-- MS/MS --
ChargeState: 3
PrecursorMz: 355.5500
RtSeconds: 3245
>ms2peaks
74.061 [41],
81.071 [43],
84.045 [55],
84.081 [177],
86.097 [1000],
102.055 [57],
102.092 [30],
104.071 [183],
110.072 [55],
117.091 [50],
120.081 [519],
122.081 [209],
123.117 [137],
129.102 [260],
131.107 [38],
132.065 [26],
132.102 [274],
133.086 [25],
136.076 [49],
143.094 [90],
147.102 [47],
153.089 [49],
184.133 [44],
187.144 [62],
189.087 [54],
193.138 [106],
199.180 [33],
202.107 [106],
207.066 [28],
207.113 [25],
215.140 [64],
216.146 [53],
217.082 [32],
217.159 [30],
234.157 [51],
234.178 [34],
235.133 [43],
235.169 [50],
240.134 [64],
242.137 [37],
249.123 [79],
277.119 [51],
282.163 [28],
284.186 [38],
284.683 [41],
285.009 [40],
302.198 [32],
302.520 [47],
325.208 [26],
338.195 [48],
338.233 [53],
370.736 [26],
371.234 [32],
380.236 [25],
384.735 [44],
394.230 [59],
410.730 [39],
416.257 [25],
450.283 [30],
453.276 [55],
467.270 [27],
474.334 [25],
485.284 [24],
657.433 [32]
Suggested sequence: FEKSVKTLL [0.65]; else other [0.35]
Precursor neutral mass: 1063.628 Da
Annotated peaks: immonium T (74.061), immonium E-H2O (84.045), immonium K-NH3 (84.081), immonium L/I (86.097), immonium E (102.055), immonium F (120.081), y1 (132.102), a2 (249.123), b2 (277.119), b7²⁺ (410.730), y8-H2O²⁺ (450.283), b8²⁺ (467.270), y4 (474.334)

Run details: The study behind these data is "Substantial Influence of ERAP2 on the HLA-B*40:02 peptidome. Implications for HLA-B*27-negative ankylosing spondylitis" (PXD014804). The material is from Homo sapiens. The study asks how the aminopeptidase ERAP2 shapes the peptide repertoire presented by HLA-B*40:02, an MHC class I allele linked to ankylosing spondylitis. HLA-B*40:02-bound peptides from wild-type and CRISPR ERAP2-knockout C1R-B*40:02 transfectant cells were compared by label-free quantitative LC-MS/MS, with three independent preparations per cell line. Sample conditions: strain: HMy2.C1R transfected with HLA-B*40:02; material: B lymphoblastoid cells; extract: HLA class I-bound peptides (W6/32 immunoaffinity, acid elution). The spectra come from peptides that were not subjected to protease digestion. The instrument was Q Exactive, and the fragmentation method was HCD.